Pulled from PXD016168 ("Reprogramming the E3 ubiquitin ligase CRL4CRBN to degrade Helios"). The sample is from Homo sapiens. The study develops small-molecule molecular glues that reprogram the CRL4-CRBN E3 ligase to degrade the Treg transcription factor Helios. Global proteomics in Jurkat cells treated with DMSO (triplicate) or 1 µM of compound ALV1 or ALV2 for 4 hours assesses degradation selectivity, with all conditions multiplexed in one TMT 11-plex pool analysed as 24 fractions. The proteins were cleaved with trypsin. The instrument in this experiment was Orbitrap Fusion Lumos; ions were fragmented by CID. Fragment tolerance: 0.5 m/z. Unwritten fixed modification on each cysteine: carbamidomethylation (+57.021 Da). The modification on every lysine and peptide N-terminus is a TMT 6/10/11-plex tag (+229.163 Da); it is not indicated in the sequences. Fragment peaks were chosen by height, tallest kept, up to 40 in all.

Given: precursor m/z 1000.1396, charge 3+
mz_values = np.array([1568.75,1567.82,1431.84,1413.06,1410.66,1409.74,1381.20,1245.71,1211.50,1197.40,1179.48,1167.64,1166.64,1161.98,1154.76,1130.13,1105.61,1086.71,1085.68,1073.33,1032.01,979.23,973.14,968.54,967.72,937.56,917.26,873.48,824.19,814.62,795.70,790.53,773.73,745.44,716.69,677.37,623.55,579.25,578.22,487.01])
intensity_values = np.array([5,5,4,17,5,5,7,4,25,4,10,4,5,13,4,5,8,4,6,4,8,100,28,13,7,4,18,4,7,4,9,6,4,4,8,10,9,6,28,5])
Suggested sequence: REEAVSALCWGTGGETQM(+15.99)LVGCADR, 99%
Modified residues: oxidation on M18
Formula: C120[13C]4H201N36[15N]O43S3
Calculated mass: 2997.3946 Da
Share of listed intensity explained: 51%
Bond coverage: 14 of 24
Order not shown by the fragments: R1-V5, S6-A7, G11-T12, G14-E15, G21-D24
Marked peaks:
* 487.01 = b(7)++
* 578.22 = y(5)
* 579.25 = y(5) isotope
* 623.55 = b(9)++
* 677.37 = y(6)
* 790.53 = y(7)
* 795.70 = b(12)++
* 814.62 = b(5)
* 824.19 = b(13)++
* 917.26 = b(15)++
* 937.56 = y(8)
* 967.72 = b(16)++
* 1085.68 = b(8)
* 1086.71 = b(8) isotope
* 1161.98 = b(19)++
* 1166.64 = y(10)
* 1167.64 = y(10) isotope
* 1211.50 = b(20)++
* 1245.71 = b(9)
* 1409.74 = y(13)
* 1410.66 = y(13) isotope
* 1413.06 = b(24)++
* 1431.84 = b(10)
* 1567.82 = y(15)
* 1568.75 = y(15) isotope